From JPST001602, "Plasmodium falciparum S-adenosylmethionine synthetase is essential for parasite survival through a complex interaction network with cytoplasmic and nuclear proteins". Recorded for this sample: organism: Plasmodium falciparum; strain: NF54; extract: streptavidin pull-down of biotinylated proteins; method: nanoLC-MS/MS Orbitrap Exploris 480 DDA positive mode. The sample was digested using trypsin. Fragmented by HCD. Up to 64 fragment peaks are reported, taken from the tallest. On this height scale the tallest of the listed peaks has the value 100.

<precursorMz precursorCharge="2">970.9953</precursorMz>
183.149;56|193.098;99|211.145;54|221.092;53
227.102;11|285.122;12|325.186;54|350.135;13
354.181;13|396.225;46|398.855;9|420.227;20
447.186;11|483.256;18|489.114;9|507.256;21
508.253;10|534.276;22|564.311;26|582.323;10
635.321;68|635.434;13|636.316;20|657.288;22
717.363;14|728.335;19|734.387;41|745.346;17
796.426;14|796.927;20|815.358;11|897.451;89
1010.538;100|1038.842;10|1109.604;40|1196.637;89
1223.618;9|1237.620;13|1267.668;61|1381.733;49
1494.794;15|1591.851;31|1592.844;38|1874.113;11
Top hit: GYEPLNASVLYVTNC(+57.02)LK (99%)
Modified residues: carbamidomethylation on C15
Formula: C87H137N21O27S
Precursor mass error: +2.4 ppm
Bonds covered: 13 of 16
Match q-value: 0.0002
Measured neutral mass: 1939.976 Da
Residues whose order the peaks leave open: G1-Y2, C15-K17
Explained peaks: 420.227 (y3 +C(+57.02)LK), 534.276 (y4 +N), 635.321 (y5 +T), 734.387 (y6 +V), 897.451 (y7 +Y), 1010.538 (y8 +L), 1109.604 (y9 +V), 1196.637 (y10 +S), 1267.668 (y11 +A), 1381.733 (y12 +N), 1494.794 (y13 +L), 1591.851 (y14 +P), 796.426 (y14²⁺), 221.092 (b2 +GY), 350.135 (b3 +E), 447.186 (b4 +P), 745.346 (b7 +LNA), 717.363 (y6-NH3), 657.288 (b6-NH3), 728.335 (b7-NH3), 815.358 (b8-NH3), 193.098 (a2), 183.149 (internal PL-CO), 211.145 (internal PL), 227.102 (internal EP), 325.186 (internal PLN), 396.225 (internal PLNA), 483.256 (internal PLNAS), 582.323 (internal PLNASV), 796.927 (y14²⁺+i), 1592.844 (y14+i)